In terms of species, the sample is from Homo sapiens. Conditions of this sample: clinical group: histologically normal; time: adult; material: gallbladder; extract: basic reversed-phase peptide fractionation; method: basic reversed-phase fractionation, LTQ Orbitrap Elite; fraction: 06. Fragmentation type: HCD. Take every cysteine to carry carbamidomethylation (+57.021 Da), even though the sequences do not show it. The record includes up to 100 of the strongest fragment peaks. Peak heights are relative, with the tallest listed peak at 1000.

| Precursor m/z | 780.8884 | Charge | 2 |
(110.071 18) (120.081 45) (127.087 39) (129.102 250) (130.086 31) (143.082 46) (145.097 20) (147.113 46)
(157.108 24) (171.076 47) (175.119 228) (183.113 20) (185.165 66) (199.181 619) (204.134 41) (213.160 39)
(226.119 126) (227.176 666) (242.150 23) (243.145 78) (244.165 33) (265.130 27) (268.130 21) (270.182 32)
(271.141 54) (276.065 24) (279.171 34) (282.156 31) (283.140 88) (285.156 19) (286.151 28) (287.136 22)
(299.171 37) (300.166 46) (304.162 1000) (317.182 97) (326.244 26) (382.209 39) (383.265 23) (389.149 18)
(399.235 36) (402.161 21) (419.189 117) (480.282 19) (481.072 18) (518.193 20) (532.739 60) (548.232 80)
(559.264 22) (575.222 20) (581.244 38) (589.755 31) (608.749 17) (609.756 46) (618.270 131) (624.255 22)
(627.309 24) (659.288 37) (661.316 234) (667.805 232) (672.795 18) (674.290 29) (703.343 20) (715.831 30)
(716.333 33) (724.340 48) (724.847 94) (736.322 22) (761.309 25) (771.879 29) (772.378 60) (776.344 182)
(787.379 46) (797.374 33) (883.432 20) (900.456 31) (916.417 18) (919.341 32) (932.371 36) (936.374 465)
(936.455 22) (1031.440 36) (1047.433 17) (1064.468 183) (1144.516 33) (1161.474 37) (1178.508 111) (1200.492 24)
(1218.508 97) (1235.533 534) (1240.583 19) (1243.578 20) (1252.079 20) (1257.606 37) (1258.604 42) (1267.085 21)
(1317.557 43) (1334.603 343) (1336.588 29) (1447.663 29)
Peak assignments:
- y1 +R, 175.119
- y2 +E, 304.162
- y3 +D, 419.189
- y4 +E, 548.232
- y5 +L, 661.316
- y6 +D, 776.344
- y7 +C, 936.374
- y8 +K, 1064.468
- y8(2+), 532.739
- y9 +N, 1178.508
- y9(2+), 589.755
- y10 +G, 1235.533
- y10(2+), 618.270
- y11 +V, 1334.603
- y11(2+), 667.805
- y12(2+) +L, 724.340
- b2 +IL, 227.176
- b3 +V, 326.244
- b4 +G, 383.265
- b8, 900.456
- b11 +LED, 1257.606
- y1-H2O, 157.108
- y2-H2O, 286.151
- y2-NH3, 287.136
- y3-NH3, 402.161
- y7-NH3, 919.341
- y8-NH3, 1047.433
- y9-NH3(2+), 581.244
- y10-NH3, 1218.508
- y10-NH3(2+), 609.756
- y11-NH3(2+), 659.288
- y12-NH3(2+), 715.831
- b5-NH3, 480.282
- b8-NH3, 883.432
- b11-NH3, 1240.583
- a2, 199.181
- precursor-H2O(2+), 771.879
- precursor-NH3(2+), 772.378
- int LV-CO, 185.165
- int LV, 213.160
- int NK, 243.145
- int LVG, 270.182
- int VGN, 271.141
- int CD, 276.065
- int GNK, 300.166
- int CDL, 389.149
- int VGNK, 399.235
- int CDLE, 518.193
- y12-NH3(2+) iso1, 716.333
- b11 iso1, 1258.604
Peptide call: ILVGNKCDLEDER
Estimated confidence: very strong, 99%
Chemical formula: C64H109N19O24S
Precursor error: +0.6 ppm
Intensity explained: 77%
Backbone bonds with an ion: 12 of 12
Observed mass: 1559.762 Da